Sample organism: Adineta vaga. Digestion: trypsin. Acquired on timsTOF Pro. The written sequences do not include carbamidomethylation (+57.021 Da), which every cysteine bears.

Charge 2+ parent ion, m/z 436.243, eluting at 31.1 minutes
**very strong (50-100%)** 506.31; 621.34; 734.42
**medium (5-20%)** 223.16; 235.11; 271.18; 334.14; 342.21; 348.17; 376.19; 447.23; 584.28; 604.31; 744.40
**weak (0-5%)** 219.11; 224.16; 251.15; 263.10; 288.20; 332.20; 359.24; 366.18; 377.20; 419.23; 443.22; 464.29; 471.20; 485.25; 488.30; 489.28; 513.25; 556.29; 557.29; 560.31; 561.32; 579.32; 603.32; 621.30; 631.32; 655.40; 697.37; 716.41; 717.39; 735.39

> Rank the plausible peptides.
1. HIDFALR	very strong, 99%

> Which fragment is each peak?
- int FA, 219.11
- a2, 223.16
- int DF-CO, 235.11
- b2, 251.15
- int DF, 263.10
- y2-NH3, 271.18
- y2, 288.20
- int FAL, 332.20
- int DFA, 334.14
- y3-NH3, 342.21
- b3-H2O, 348.17
- y3, 359.24
- b3, 366.18
- int IDF, 376.19
- int IDFA, 447.23
- a4, 485.25
- y4-H2O, 488.30
- y4-NH3, 489.28
- y4, 506.31
- b4, 513.25
- a5, 556.29
- b5, 584.28
- y5-H2O, 603.32
- y5-NH3, 604.31
- y5, 621.34
- b6, 697.37
- y6-H2O, 716.41
- y6-NH3, 717.39
- y6, 734.42

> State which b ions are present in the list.
b2, b3, b4, b5 and b6.

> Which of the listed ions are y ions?
y2, y3, y4, y5 and y6.

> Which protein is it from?
Small ribosomal subunit protein uS4 (XAT740_LOCUS62288, A0A816HDN2, Adineta ricciae), residues 155 to 161 (other genes whose proteins hold it: 5).